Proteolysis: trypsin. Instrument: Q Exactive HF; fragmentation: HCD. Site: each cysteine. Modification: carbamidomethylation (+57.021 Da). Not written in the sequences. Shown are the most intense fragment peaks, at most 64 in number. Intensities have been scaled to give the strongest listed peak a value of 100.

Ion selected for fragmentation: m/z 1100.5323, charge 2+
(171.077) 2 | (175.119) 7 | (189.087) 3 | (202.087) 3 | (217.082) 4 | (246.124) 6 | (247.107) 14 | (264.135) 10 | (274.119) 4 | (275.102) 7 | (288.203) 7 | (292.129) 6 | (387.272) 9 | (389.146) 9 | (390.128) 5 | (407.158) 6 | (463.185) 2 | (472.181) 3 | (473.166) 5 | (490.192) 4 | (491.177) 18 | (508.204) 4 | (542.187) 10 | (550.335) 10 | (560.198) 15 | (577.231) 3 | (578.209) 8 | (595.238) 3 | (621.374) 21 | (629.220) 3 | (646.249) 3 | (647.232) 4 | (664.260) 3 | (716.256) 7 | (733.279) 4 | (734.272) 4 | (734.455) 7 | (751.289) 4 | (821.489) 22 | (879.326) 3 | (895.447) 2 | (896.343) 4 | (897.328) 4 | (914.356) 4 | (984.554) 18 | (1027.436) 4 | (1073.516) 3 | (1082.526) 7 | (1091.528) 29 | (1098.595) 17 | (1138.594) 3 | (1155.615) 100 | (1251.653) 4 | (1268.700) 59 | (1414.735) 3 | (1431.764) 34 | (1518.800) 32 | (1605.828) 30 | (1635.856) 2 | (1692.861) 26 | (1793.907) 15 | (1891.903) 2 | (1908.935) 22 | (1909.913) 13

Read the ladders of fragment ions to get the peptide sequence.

Taking the precursor at m/z 1100.5323 with its charge of 2+, we get a neutral mass of 2199.050 Da.

y fragments, read from the C-terminus, starting with one water and one proton (19.018):
y1 175.119: +156.101 = R
y2 288.203: +113.084 = L/I
y3 387.272: +99.069 = V
y4 550.335: +163.063 = Y
y5 621.374: +71.039 = A
y6 734.455: +113.081 = L/I
y7 821.489: +87.034 = S
y8 984.554: +163.065 = Y
y9 1098.595: +114.041 = N
y10 1155.615: +57.020 = G
y11 1268.700: +113.085 = L/I
y12 1431.764: +163.064 = Y
y13 1518.800: +87.036 = S
y14 1605.828: +87.028 = S
y15 1692.861: +87.033 = S
y16 1793.907: +101.046 = T
y17 1908.935: +115.028 = D
Step from the last y ion to MH+: 291.12 = a gap that fits Q + Y (order open)

From a start of one proton (1.007), the b ions read from the N-terminal end:
b2 292.129: +291.122 = a gap that fits Q + Y (order open)
b3 407.158: +115.029 = D
b4 508.204: +101.046 = T
b5 595.238: +87.034 = S

The steps fix (291.122 Da)DTSSSYLGNYSLAYVLR, where a mass stands for residues that they leave open. Any L could be I.

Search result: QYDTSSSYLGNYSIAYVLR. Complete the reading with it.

QY accounts for the 291.122 gap (calc. 291.122).
The whole peptide comes to 2199.048 Da, against 2199.050 measured.

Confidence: 99%
Marked peaks:
171.077: TS-H2O internal
175.119: y1
189.087: TS internal
217.082: DT internal
264.135: a2
274.119: b2-H2O
275.102: b2-NH3
288.203: y2
292.129: b2
387.272: y3
389.146: b3-H2O
390.128: b3-NH3
407.158: b3
490.192: b4-H2O
491.177: b4-NH3
508.204: b4
550.335: y4
577.231: b5-H2O
578.209: b5-NH3
595.238: b5
621.374: y5
664.260: b6-H2O
734.455: y6
751.289: b7-H2O
821.489: y7
914.356: b8-H2O
984.554: y8
1027.436: b9-H2O
1091.528: p-H2O++
1098.595: y9
1138.594: y10-NH3
1155.615: y10
1268.700: y11
1414.735: y12-NH3
1431.764: y12
1518.800: y13
1605.828: y14
1692.861: y15
1793.907: y16
1891.903: y17-NH3
1908.935: y17